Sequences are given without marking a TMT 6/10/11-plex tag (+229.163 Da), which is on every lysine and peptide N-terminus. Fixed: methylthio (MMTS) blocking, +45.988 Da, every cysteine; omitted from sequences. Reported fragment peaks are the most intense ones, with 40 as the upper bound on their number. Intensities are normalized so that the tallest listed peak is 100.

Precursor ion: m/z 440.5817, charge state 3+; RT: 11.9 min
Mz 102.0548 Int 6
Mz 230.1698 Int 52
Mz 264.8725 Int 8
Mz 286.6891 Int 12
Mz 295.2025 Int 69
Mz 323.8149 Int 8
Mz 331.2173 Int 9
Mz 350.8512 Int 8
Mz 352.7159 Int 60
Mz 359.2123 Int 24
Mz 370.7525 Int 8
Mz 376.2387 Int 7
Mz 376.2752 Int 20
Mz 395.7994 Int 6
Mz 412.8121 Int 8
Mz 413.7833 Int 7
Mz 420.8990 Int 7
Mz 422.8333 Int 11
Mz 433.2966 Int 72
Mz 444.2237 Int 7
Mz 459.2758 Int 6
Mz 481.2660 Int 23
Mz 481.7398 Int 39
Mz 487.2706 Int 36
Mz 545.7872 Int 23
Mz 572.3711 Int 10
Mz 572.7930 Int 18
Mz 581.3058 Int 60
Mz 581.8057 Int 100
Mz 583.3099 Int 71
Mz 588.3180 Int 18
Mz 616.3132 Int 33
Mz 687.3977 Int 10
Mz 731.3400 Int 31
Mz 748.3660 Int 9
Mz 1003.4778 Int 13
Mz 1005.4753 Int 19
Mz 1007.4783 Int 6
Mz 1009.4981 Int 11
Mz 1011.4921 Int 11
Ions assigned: 102.0548 (immonium E); 230.1698 (cleaved tag); 286.6891 (y3-17^2+); 295.2025 (y3^2+); 331.2173 (a1); 352.7159 (y4^2+); 359.2123 (b1); 376.2752 (y1); 433.2966 (y2); 444.2237 (b5^2+); 459.2758 (a2); 481.2660 (y6^2+); 487.2706 (b2); 572.3711 (y3-17); 588.3180 (a3); 616.3132 (b3); 687.3977 (y4-17); 731.3400 (b4)
Leading candidate: EQEDRGK
Probability: 0.99
Mods: only the fixed ones | Error: -1.1 ppm | Intensity explained: 52% | Bond coverage: 6 of 6

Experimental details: Sample origin: Mus musculus. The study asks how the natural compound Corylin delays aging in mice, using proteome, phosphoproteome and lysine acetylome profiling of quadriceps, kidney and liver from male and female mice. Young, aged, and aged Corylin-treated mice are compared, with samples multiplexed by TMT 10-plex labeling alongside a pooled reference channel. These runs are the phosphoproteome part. Sample conditions: strain: C57BL/6J; material: quadriceps muscle; extract: TiO2 phosphopeptide enrichment (acetyl-lysine flow-through); sex: female; mixed groups: young, aged, aged + Corylin, pooled reference. The proteins had been digested by trypsin. Spectra were acquired on Orbitrap Fusion Lumos.